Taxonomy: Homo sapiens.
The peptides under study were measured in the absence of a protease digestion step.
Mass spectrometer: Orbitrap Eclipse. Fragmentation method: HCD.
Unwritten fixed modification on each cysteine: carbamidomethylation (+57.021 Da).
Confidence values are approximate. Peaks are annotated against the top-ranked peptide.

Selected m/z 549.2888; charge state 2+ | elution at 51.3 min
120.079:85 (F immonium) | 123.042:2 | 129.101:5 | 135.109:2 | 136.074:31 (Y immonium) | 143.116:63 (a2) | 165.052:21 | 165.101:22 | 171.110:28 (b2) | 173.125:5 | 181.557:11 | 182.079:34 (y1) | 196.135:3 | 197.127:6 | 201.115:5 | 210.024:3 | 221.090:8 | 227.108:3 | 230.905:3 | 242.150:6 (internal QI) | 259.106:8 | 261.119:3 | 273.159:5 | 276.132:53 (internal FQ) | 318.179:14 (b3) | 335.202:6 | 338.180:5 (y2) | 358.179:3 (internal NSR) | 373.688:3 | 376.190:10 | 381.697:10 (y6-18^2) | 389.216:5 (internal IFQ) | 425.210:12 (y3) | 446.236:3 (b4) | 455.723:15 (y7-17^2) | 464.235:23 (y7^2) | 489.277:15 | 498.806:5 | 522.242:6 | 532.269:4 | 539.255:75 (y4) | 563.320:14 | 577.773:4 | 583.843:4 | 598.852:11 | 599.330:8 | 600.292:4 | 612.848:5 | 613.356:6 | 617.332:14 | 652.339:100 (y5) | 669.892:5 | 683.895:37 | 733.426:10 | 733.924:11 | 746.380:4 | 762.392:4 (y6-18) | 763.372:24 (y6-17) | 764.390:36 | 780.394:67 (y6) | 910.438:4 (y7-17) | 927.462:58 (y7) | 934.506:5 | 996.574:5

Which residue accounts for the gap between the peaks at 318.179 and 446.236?
The gap is 128.057, which matches glutamine (Q), residue mass 128.059.

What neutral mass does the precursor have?
The calculation (m/z − 1.00728) × 2 returns 1096.563 Da.

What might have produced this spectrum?
1) GIFQINSRY 0.99

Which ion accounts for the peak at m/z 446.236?
The peak at m/z 446.236 belongs to b4, i.e. the first 4 residues (GIFQ), charge 1+.

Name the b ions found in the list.
b2, b3 and b4.

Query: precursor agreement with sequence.
theoretical_mz=549.2905; error=-3.2 ppm.

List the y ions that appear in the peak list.
y1, y2, y3, y4, y5, y6 and y7.